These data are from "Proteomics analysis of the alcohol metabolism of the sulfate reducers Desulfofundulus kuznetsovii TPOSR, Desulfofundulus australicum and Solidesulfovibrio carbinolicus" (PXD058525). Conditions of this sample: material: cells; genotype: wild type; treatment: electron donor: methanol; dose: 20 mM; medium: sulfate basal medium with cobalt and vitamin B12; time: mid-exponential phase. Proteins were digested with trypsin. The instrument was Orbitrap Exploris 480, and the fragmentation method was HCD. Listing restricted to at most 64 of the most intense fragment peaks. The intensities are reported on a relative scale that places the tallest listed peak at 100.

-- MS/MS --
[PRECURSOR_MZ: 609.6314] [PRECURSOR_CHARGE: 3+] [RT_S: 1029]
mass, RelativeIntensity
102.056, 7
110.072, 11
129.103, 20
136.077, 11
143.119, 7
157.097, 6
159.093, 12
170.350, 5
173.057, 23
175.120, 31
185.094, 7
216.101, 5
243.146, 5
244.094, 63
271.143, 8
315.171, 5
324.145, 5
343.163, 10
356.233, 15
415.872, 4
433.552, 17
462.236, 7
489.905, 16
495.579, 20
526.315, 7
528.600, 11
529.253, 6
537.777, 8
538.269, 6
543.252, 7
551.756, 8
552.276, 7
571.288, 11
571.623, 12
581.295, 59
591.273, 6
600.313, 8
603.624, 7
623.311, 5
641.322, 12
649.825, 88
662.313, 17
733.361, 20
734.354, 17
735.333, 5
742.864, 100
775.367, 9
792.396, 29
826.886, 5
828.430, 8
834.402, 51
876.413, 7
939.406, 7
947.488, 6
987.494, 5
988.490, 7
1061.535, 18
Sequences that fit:
* DGAVWHSYGGRDTLHR (0.99)
Modified residues: none; Elemental formula: C79H115N27O24; Calculated mass: 1825.8608 Da; Error: +6.3 ppm; Share of listed intensity explained: 59%; Bond coverage: 9 of 15; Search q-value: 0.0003; Protein match: Lipoprotein (C3Y92_00940, A0A4P6HXA6); Protein positions: 115-130; Order not fixed by the main ion series: Y8-D12, T13-H15
Peak assignments: y12^2 at 742.864; y11^2 at 649.825; b3 at 244.094; y10^2 at 581.295; y1 at 175.120; y13^2 at 792.396; b2 at 173.057; y12-17^2 at 734.354; y15^3 13C at 571.623; imm. W at 159.093; imm. H at 110.072; y13^3 at 528.600; y15^3 at 571.288; imm. Y at 136.077; b4 at 343.163; y9^2 at 537.777; p-18^3 at 603.624; y4 at 526.315; a4 at 315.171; b15^2 at 826.886; internal WH at 324.145; a3 at 216.101
Apparently also in the isolation window: GVGGITAAEATDR, charge 2, m/z 609.31; its peaks: b2 at 157.097; b4 at 271.143; y4 at 462.236; y5 at 591.273; y6 at 662.313; y8 at 834.402; y9 at 947.488